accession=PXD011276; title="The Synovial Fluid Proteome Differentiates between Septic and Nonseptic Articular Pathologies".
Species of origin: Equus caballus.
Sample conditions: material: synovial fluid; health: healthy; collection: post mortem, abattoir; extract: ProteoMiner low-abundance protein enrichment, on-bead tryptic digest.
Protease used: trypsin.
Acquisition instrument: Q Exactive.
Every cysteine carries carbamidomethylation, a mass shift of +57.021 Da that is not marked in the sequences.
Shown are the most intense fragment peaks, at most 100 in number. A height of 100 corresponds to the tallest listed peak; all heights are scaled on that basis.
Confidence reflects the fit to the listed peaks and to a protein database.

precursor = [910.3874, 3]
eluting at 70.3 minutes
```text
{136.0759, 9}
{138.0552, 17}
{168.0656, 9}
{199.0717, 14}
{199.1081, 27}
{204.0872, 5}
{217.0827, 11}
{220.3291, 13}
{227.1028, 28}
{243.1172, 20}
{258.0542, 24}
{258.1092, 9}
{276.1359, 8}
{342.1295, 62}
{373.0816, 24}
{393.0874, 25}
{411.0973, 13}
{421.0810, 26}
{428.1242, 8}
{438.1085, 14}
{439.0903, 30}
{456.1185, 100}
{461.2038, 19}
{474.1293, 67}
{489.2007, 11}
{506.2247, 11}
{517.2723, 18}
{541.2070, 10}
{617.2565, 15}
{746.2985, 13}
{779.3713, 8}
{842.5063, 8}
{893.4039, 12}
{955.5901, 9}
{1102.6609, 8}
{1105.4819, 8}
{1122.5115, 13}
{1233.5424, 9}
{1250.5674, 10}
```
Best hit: CN(-nh3)DTIPEDFQEFQTQNFDRLDN (prob. 0.40)
Observed mass: 2728.140 Da
Identified fragments: 258.0542 -> b2; 342.1295 -> internal PED; 373.0816 -> b3; 456.1185 -> b4-H2O; 474.1293 -> b4; 489.2007 -> internal PEDF; 506.2247 -> internal EFQT; 517.2723 -> y4; 617.2565 -> internal PEDFQ; 746.2985 -> internal PEDFQE; 779.3713 -> y6; 893.4039 -> y7; 1105.4819 -> y9-NH3; 1122.5115 -> y9; 1233.5424 -> y10-NH3; 1250.5674 -> y10